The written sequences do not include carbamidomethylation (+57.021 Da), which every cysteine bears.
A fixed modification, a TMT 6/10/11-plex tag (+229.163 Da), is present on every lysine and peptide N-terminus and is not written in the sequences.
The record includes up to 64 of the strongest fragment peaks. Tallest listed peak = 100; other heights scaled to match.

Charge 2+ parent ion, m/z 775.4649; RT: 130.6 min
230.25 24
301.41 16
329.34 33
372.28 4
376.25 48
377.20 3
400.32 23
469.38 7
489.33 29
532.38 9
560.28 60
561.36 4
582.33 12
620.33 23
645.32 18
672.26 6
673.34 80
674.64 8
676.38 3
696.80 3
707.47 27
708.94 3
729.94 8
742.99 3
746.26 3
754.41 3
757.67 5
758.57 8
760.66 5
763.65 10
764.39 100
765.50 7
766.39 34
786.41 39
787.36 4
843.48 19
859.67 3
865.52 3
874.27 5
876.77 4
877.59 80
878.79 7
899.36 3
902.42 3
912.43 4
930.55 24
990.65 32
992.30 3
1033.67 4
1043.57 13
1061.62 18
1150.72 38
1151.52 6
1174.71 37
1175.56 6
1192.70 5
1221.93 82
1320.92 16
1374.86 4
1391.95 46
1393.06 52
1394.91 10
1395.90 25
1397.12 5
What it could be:
1) VACIIGSMIK (0.99)
Modified residues: only the fixed ones
Chemical formula: C63[13C]8H126N14[15N]2O17S2
Theoretical neutral mass: 1548.9137 Da
Mass error: +1.0 ppm
Taxon: Paratrimastix pyriformis
Peaks accounted for: y1 (376.25) | y2 (489.33) | y3 (620.33) | y4 (707.47) | y5 (764.39) | y6 (877.59) | y7 (990.65) | y8 (1150.72) | y9 (1221.93) | b1 (329.34) | b2 (400.32) | b3 (560.28) | b4 (673.34) | b5 (786.41) | b6 (843.48) | b7 (930.55) | b8 (1061.62) | b9 (1174.71) | y6-H2O (859.67) | b8-H2O (1043.57) | a1 (301.41) | a2 (372.28) | a3 (532.38) | a4 (645.32) | a5 (758.57) | a8 (1033.67) | prec-H2O++ (766.39) | y1 isotope (377.20) | b3 isotope (561.36) | y5 isotope (765.50) | b5 isotope (787.36) | y6 isotope (878.79) | y8 isotope (1151.52) | b9 isotope (1175.56)

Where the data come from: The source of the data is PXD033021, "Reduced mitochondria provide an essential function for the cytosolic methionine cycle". The biological source of the sample is Paratrimastix pyriformis. The sample: material: cells; tmt channels: differential centrifugation subcellular fractions (LOPIT). Proteolytic enzyme: trypsin. Instrument used: Orbitrap Fusion. Fragmentation used: CID. Fragment m/z values are accurate only to about 0.5.